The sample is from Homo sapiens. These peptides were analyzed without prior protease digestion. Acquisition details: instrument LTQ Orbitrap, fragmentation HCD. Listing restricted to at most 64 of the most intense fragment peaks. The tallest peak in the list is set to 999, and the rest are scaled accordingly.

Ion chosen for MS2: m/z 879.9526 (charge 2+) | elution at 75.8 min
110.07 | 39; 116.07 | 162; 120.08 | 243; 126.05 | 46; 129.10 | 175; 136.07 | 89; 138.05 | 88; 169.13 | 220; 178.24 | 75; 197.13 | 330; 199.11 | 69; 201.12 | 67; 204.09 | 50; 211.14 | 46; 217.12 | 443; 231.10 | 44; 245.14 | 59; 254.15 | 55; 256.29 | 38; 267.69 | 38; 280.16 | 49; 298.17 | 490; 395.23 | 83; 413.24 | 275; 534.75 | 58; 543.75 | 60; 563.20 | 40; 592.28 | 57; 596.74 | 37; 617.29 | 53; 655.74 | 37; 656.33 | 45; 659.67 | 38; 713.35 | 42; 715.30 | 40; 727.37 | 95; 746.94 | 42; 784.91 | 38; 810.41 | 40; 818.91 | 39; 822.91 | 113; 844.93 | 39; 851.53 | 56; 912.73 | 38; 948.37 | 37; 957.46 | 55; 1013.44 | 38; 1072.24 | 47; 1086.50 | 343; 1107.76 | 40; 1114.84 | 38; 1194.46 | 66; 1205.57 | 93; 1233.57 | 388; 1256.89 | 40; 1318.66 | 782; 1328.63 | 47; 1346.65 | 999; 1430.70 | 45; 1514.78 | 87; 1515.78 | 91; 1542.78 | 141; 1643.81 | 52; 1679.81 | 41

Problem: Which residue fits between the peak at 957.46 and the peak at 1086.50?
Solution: A difference of 129.04 is observed; it matches glutamate (E), residue mass 129.04.

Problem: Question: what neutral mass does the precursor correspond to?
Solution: (m/z − 1.00728) × 2 = 1757.891 Da.

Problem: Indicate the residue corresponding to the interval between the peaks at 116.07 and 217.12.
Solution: Peak-to-peak difference 101.05; matches threonine (T), residue mass 101.05.

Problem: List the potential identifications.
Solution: GERAELATEEFLPVTP
ID confidence: 99%

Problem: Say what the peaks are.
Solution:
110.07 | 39 ?; 116.07 | 162 y(1)+; 120.08 | 243 imm. F; 126.05 | 46 ?; 129.10 | 175 ?; 136.07 | 89 ?; 138.05 | 88 ?; 169.13 | 220 internal-PV-CO; 178.24 | 75 ?; 197.13 | 330 internal-PV; 199.11 | 69 y(2)-H2O+; 201.12 | 67 internal-VT; 204.09 | 50 ?; 211.14 | 46 internal-LP; 217.12 | 443 y(2)+; 231.10 | 44 internal-TE; 245.14 | 59 ?; 254.15 | 55 ?; 256.29 | 38 ?; 267.69 | 38 ?; 280.16 | 49 ?; 298.17 | 490 y(3)-H2O+; 395.23 | 83 y(4)-H2O+; 413.24 | 275 y(4)+; 534.75 | 58 b(10)-H2O++; 543.75 | 60 b(10)++; 563.20 | 40 ?; 592.28 | 57 ?; 596.74 | 37 ?; 617.29 | 53 b(11)++; 655.74 | 37 ?; 656.33 | 45 b(6)+; 659.67 | 38 ?; 713.35 | 42 b(13)-H2O++; 715.30 | 40 ?; 727.37 | 95 b(7)+; 746.94 | 42 ?; 784.91 | 38 ?; 810.41 | 40 b(8)-H2O+; 818.91 | 39 ?; 822.91 | 113 ?; 844.93 | 39 ?; 851.53 | 56 ?; 912.73 | 38 ?; 948.37 | 37 ?; 957.46 | 55 b(9)+; 1013.44 | 38 ?; 1072.24 | 47 ?; 1086.50 | 343 b(10)+; 1107.76 | 40 ?; 1114.84 | 38 ?; 1194.46 | 66 ?; 1205.57 | 93 a(11)+; 1233.57 | 388 b(11)+; 1256.89 | 40 ?; 1318.66 | 782 a(12)+; 1328.63 | 47 b(12)-H2O+; 1346.65 | 999 b(12)+; 1430.70 | 45 ?; 1514.78 | 87 a(14)+; 1515.78 | 91 a(14)+ isotope; 1542.78 | 141 b(14)+; 1643.81 | 52 b(15)+; 1679.81 | 41 ?